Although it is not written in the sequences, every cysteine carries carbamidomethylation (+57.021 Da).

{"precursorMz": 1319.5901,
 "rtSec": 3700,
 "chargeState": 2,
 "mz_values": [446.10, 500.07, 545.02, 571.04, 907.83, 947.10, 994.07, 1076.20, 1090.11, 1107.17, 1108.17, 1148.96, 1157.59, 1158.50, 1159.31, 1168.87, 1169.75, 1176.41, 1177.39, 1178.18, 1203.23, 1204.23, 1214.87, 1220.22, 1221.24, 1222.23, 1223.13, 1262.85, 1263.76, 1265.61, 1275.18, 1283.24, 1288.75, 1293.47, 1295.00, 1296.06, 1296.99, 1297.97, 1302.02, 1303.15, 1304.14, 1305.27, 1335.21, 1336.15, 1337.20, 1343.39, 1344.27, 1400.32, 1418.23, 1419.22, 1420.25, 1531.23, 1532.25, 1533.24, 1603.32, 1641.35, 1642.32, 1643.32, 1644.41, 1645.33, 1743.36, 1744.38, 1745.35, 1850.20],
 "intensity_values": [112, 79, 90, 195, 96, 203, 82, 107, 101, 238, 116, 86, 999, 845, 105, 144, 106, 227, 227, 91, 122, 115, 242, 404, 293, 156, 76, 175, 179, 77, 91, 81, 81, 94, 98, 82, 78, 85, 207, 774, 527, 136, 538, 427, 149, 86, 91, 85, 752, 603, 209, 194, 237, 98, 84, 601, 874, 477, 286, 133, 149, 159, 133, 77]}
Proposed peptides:
1. LPGYGMCTNIIN(+0.98)GGLECGGQGPDTR (50%)
2. something unlisted (50%)
Annotated peaks:
- y5, 545.02
- y9, 947.10
- y10, 1076.20
- y13, 1303.15
- y14, 1418.23
- y15, 1531.23
- y16, 1644.41
- y24++, 1262.85
- b9, 994.07
- b10, 1107.17
- b11, 1220.22
- b12, 1335.21
- y14-H2O, 1400.32
- b10-NH3, 1090.11
- b11-NH3, 1203.23
- b10 iso1, 1108.17
- b11-NH3 iso1, 1204.23
- b11 iso1, 1221.24
- y13 iso1, 1304.14
- b12 iso1, 1336.15
- y14 iso1, 1419.22
- y16 iso1, 1645.33

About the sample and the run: The enzyme used for digestion was trypsin. Ions fragmented via CID. Low-resolution MS/MS; allow 0.5 m/z on fragment masses.